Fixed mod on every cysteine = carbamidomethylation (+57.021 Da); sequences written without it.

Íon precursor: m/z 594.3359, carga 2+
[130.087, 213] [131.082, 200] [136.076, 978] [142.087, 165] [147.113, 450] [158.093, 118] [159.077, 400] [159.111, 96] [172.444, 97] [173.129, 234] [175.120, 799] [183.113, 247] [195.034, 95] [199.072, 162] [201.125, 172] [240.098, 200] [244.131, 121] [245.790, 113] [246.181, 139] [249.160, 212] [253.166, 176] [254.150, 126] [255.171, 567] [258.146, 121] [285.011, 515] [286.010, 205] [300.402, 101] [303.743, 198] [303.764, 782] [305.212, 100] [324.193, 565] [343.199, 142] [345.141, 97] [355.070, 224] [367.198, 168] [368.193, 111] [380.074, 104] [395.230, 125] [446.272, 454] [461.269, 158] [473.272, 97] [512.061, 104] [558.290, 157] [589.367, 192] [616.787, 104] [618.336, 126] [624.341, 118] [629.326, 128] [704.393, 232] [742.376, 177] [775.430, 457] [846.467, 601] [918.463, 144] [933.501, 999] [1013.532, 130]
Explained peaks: [(130.087, "y1-NH3"), (142.087, "b1"), (147.113, "y1"), (246.181, "y2"), (255.171, "b2"), (324.193, "b3-H2O"), (343.199, "y3-NH3"), (345.141, "int. SAAD"), (395.230, "b4-H2O"), (461.269, "y4"), (589.367, "y5"), (704.393, "y6"), (775.430, "y7"), (846.467, "y8"), (933.501, "y9")]
Peptide: (ac)-VLSAADKTNVK
Chance of being right: 0.99
Also possible: none close
PTMs: acetylation on the N-terminus
Chemical formula: C51H90N14O18
Precursor error: +1.3 ppm
Neutral mass: 1186.657 Da
Order not fixed by the main ion series: T8-N9

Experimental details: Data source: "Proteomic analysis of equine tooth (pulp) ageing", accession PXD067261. Taxonomy: Equus caballus. Sample conditions: material: dental pulp of cheek tooth; extract: guanidine hydrochloride extract. The sample was digested using trypsin. Data acquired on Q Exactive HF.